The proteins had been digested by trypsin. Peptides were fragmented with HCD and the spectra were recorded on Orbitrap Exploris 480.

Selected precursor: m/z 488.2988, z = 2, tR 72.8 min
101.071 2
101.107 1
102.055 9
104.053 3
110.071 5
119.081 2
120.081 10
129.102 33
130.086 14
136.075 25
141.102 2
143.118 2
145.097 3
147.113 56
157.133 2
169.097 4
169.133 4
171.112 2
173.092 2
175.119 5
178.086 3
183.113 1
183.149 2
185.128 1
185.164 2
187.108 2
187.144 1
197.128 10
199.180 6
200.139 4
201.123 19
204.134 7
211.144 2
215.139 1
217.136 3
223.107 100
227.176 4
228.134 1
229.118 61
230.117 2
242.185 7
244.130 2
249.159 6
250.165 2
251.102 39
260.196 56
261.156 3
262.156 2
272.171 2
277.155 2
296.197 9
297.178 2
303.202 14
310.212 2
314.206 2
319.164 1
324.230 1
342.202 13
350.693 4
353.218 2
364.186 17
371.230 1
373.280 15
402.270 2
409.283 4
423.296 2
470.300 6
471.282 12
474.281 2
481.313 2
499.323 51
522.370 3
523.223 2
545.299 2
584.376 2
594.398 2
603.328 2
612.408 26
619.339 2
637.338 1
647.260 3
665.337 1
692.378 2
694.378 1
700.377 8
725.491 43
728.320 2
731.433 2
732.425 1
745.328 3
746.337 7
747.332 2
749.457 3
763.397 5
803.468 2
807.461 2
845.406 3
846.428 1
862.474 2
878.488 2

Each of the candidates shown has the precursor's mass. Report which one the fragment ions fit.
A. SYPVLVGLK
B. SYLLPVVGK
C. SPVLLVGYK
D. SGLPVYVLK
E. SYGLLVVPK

Choice B (SYLLPVVGK). b and y ions with a match: 4 for A, 10 for B, 1 for C, 2 for D and 4 for E.

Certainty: very high
Assignments: {"101.107": "K immonium", "129.102": "y1-H2O", "130.086": "y1-NH3", "136.075": "Y immonium", "147.113": "y1", "169.133": "internal PV-CO", "183.149": "internal LP-CO", "187.108": "y2-NH3", "197.128": "internal PV", "199.180": "internal LL-CO", "204.134": "y2", "211.144": "internal LP", "223.107": "a2", "227.176": "internal LL", "249.159": "internal YL-CO", "250.165": "y5^2+", "251.102": "b2", "277.155": "internal YL", "296.197": "internal PVV", "303.202": "y3", "310.212": "internal LPV", "324.230": "internal LLP", "353.218": "internal PVVG", "364.186": "b3", "402.270": "y4", "409.283": "internal LPVV", "423.296": "internal LLPV", "499.323": "y5", "612.408": "y6", "725.491": "y7"}